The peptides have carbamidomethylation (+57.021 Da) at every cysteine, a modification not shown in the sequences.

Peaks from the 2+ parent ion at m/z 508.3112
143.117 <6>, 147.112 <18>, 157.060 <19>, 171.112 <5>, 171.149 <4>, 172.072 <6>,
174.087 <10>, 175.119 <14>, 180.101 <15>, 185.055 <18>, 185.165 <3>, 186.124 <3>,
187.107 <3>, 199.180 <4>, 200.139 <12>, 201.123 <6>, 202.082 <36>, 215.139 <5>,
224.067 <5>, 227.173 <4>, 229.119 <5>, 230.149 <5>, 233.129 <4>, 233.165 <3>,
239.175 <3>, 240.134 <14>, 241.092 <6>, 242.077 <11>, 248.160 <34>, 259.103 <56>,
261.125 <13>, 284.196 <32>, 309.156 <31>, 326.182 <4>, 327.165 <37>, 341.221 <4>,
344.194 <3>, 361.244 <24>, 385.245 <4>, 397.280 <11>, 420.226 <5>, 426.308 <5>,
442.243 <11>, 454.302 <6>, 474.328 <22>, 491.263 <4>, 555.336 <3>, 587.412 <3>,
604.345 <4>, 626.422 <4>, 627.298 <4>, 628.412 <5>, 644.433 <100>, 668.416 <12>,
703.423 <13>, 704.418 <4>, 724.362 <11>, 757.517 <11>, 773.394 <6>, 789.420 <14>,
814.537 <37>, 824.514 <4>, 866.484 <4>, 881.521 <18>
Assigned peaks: 143.12 (internal GI-28), 147.11 (y1), 171.11 (internal GI), 172.07 (internal NG), 174.09 (a2), 185.06 (b2-17), 199.18 (internal LL-28), 202.08 (b2), 215.14 (internal LT), 227.17 (internal LL), 230.15 (y2-18), 241.09 (b3-18), 242.08 (b3-17), 248.16 (y2), 259.10 (b3), 284.20 (internal IGL), 361.24 (y3), 397.28 (internal IGLL), 474.33 (y4), 587.41 (y5), 626.42 (y6-18), 644.43 (y6), 757.52 (y7), 814.54 (y8)
Sequence: SNGIGLLLTK (0.99)
Chemical formula: C45H82N12O14; Monoisotopic mass: 1014.6073 Da; Precursor mass error: +0.5 ppm; Matched intensity: 58%; Bonds covered: 8 of 9; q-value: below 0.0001; Organism: Bdellovibrio bacteriovorus; Order not fixed by the main ion series: S1-N2

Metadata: Experimental condition: organism: Bdellovibrio bacteriovorus; material: cells; extract: whole cell extract; method: Q Exactive, HCD, 120 min gradient. Digested with trypsin. Fragmentation technique: HCD.